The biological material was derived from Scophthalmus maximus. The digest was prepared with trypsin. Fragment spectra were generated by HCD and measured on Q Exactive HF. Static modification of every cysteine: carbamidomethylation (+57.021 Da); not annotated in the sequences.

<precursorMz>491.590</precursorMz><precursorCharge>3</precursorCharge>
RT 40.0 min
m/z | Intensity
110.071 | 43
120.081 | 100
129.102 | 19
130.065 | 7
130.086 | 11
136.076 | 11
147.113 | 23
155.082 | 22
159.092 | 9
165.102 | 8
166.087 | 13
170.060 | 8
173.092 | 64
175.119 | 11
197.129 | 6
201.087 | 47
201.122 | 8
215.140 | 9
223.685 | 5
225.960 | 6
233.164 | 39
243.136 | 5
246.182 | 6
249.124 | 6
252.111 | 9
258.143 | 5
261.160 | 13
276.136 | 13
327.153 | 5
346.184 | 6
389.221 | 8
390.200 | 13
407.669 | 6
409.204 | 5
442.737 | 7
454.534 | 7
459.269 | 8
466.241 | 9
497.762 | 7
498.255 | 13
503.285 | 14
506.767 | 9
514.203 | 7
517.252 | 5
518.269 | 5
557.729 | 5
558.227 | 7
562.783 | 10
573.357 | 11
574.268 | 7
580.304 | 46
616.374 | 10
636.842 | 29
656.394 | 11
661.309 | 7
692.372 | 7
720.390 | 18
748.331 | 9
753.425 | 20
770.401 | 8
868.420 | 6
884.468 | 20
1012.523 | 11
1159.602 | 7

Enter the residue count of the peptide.
A total of 12 residues.

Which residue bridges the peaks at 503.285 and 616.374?
Gap: 113.089 | Match: leucine or isoleucine (L/I) | Residue mass: 113.084

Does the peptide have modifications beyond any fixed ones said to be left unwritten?
The answer is no.

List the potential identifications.
AEIFQMHIINEK
ID confidence: 99%

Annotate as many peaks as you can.
110.071 immonium H, 120.081 immonium F, 129.102 y1-H2O, 130.086 y1-NH3, 147.113 y1, 173.092 a2, 201.087 b2, 233.164 int. IF-CO, 243.136 y4-H2O(2+), 258.143 y2-H2O, 261.160 int. IF, 276.136 int. FQ, 389.221 int. IFQ, 390.200 y3, 442.737 y7(2+), 497.762 y8-H2O(2+), 498.255 y8-NH3(2+), 503.285 y4, 506.767 y8(2+), 580.304 y9(2+), 616.374 y5, 636.842 y10(2+), 692.372 y11-H2O(2+), 753.425 y6, 884.468 y7, 1012.523 y8, 1159.602 y9

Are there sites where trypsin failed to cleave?
No, none.